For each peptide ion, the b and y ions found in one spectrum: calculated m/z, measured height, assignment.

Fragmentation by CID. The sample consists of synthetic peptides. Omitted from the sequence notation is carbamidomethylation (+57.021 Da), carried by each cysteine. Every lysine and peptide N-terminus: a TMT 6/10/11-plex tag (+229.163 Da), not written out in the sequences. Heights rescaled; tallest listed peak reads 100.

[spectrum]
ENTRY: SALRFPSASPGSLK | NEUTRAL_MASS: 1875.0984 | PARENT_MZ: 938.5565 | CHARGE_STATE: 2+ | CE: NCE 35
ProductMz	Rel. Int.	Ion
317.202	6	b1+
376.276	37	y1+
388.239	10	b2+
488.287	1	y8++
489.360	15	y2+
501.323	13	b3+
536.814	1	y9++
573.827	2	b9++
576.392	11	y3+
622.353	1	b10++
633.413	8	y4+
650.864	2	b11++
657.424	37	b4+
688.398	5	y11++
694.380	12	b12++
730.466	100	y5+
744.940	8	y12++
750.922	8	b13++
780.459	10	y13++
804.493	25	b5+
817.498	37	y6+
888.535	17	y7+
901.546	2	b6+
975.567	7	y8+
988.578	7	b7+
1059.615	20	b8+
1072.620	78	y9+
1146.647	50	b9+
1219.688	51	y10+
1243.700	2	b10+
1300.721	9	b11+
1375.790	8	y11+
1387.753	11	b12+
1488.874	6	y12+
1500.837	34	b13+
1559.911	5	y13+

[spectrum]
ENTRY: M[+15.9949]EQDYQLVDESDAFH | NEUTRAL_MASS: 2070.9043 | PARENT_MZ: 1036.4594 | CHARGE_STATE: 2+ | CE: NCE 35
ProductMz	Rel. Int.	Ion
374.182	18	y3+
489.209	18	y4+
506.248	9	b2+
516.735	27	y9++
576.241	27	y5+
634.307	27	b3+
705.284	64	y6+
749.334	73	b4+
783.839	9	y13++
820.311	100	y7+
848.360	36	y14++
912.397	36	b5+
919.379	64	y8+
1040.456	18	b6+
1153.540	73	b7+
1160.522	9	y10+
1252.608	100	b8+
1323.585	73	y11+
1367.635	73	b9+
1438.612	9	y12+
1496.678	18	b10+
1583.710	9	b11+
1698.737	27	b12+
1769.774	27	b13+
1916.842	82	b14+

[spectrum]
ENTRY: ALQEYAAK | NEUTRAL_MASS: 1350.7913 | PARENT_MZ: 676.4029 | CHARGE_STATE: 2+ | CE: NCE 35
ProductMz	Rel. Int.	Ion
301.207	61	b1+
376.276	100	y1+
414.291	54	b2+
447.313	51	y2+
469.761	1	y6++
518.350	44	y3+
526.303	3	y7++
542.350	65	b3+
671.393	28	b4+
681.413	19	y4+
810.456	55	y5+
834.456	37	b5+
905.493	52	b6+
938.514	63	y6+
976.530	68	b7+
1051.599	58	y7+